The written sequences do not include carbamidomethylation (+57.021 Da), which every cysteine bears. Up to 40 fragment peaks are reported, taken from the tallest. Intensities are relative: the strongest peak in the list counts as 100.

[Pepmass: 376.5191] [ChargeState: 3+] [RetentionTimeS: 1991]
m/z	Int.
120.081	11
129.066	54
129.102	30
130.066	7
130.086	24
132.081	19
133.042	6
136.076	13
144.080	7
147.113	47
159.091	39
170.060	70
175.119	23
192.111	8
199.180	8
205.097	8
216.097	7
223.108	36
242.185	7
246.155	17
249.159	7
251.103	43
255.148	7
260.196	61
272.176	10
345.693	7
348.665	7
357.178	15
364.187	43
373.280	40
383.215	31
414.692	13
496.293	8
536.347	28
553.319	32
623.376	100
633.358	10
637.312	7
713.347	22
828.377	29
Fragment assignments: 159.091 (imm W) | 553.319 (y5) | 383.215 (y3) | 828.377 (y7) | 175.119 (y1) | 713.347 (y6) | 246.155 (y2) | 357.178 (y6^2) | 414.692 (y7^2) | 272.176 (a2) | 192.111 (y3^2) | 496.293 (y4) | 348.665 (y6-17^2) | 133.042 (imm C(cam))
Peptide call: WIDCGIHAR (prob. 99%)
PTMs: only the fixed ones; Formula: C49H74N16O13S; Explained intensity: 27%; Measured neutral mass: 1126.535 Da; Termini: one end was not made by the enzyme; Order not shown by the fragments: W1-I2

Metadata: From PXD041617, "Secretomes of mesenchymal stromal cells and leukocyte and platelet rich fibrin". The biological source of the sample is Homo sapiens. Conditions of this sample: material: L-PRF conditioned medium; extract: conditioned medium, 3 kDa ultrafiltration. Protease used: trypsin. Tandem mass spectra were obtained on LTQ Orbitrap Elite by means of HCD fragmentation.